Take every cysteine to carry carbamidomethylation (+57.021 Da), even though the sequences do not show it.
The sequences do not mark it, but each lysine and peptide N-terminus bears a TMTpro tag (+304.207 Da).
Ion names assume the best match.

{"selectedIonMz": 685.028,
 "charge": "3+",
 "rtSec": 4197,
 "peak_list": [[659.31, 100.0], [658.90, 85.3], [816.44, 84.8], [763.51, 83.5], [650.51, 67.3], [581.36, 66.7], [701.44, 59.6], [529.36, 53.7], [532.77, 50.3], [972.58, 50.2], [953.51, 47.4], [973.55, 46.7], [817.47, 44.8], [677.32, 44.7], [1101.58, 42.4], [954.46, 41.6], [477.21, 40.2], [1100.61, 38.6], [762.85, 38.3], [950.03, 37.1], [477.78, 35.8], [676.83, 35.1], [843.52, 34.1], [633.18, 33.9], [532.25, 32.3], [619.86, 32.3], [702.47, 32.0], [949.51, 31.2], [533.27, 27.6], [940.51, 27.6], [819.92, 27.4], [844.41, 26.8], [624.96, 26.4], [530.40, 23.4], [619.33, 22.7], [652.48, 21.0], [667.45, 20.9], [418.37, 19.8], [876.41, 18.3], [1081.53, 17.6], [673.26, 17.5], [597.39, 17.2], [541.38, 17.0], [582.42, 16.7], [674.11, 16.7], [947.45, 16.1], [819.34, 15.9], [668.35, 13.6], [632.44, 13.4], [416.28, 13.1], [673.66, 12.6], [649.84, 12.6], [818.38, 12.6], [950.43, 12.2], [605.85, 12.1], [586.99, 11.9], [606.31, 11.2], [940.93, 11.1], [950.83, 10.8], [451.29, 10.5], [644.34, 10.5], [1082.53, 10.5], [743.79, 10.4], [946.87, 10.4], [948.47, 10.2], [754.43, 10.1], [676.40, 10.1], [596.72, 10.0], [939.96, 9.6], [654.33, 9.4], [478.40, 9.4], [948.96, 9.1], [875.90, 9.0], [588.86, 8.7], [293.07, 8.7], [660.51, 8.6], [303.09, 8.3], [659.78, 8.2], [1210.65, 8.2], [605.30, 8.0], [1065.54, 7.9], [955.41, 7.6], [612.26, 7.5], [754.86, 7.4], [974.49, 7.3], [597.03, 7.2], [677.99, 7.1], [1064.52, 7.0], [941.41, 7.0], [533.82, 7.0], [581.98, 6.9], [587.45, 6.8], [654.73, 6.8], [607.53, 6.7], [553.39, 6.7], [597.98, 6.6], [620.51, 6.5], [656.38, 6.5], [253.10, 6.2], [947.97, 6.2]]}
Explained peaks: [(816.44, "y7"), (581.36, "b2"), (701.44, "y6"), (529.36, "y4"), (972.58, "b5"), (953.51, "y8"), (817.47, "y7+i"), (677.32, "b8²⁺"), (477.21, "y8²⁺"), (1100.61, "b6"), (762.85, "b10²⁺"), (843.52, "b4"), (702.47, "y6+i"), (530.40, "y4+i"), (619.33, "b7²⁺"), (652.48, "a3"), (418.37, "b1"), (1081.53, "y9"), (541.38, "y9²⁺"), (819.34, "b11²⁺"), (416.28, "y3"), (605.85, "y10²⁺"), (644.34, "y5"), (1082.53, "y9+i"), (939.96, "b13²⁺"), (875.90, "b12²⁺"), (303.09, "y2"), (1210.65, "y10"), (597.03, "y10-H2O²⁺"), (1064.52, "y9-NH3"), (553.39, "a2")]
Best candidate: LYVYEQHDGDILQR (very strong)
PTMs: only the fixed ones; Theoretical neutral mass: 2052.0601 Da; Share of listed intensity explained: 39%; Bonds covered: 12 of 13; Protein match: HTH domain of SpoOJ/ParA/ParB/repB family protein (KY5_1692, A0A291Q4K7); Location: 97-110; Species: Streptomyces formicae; Neutral mass: 2052.062 Da; Order not shown by the fragments: V3-Y4

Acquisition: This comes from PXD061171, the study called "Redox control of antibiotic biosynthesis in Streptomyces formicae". The biological material was derived from Streptomyces formicae. Experimental condition: material: whole-cell biomass; medium: SFM agar; time: 5 days growth. Digest: trypsin. Run on Orbitrap Eclipse, fragmented with CID. Low-resolution MS/MS; allow 0.5 m/z on fragment masses.